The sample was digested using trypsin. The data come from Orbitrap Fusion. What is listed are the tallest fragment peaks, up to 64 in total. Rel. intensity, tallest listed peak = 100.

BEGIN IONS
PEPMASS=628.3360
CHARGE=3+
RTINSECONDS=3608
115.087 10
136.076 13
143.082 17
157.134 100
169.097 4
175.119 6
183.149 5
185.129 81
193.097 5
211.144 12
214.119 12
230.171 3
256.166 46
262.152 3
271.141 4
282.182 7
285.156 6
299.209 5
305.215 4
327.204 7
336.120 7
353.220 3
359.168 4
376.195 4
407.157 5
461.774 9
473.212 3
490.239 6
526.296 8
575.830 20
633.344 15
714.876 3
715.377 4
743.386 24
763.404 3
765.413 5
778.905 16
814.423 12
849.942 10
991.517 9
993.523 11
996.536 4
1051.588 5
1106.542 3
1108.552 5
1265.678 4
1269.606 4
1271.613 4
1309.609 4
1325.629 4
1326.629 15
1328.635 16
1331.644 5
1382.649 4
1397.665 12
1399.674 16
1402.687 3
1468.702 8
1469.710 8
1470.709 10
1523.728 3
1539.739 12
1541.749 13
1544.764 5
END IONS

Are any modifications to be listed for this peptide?
Yes. To report: a TMTpro tag on K11.

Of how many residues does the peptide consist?
15 residues long.

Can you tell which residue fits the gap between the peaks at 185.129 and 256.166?
The spacing comes out at 71.037. That corresponds to alanine (A), residue mass 71.037.

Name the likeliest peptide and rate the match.
ALAAAGYDVEK[+304.2071]NNSR [confident, 99%]

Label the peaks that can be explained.
internal-AA-CO at 115.087, imm. Y at 136.076, internal-AA at 143.082, a2 at 157.134, y1 at 175.119, b2 at 185.129, internal-AAA at 214.119, b3 at 256.166, y2 at 262.152, internal-AAAG at 271.141, a4 at 299.209, whole tag at 305.215, b4 at 327.204, internal-GYD at 336.120, y3-NH3 at 359.168, y3 at 376.195, internal-AGYD at 407.157, y5++ at 461.774, y4-NH3 at 473.212, y4 at 490.239, y6++ at 526.296, y7++ at 575.830, y8++ at 633.344, y9++ at 714.876, y9++ iso1 at 715.377, y10++ at 743.386, y11++ at 778.905, y12++ at 814.423, y13++ at 849.942, y6 at 1051.588, y8 at 1265.678

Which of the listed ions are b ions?
b2, b3 and b4.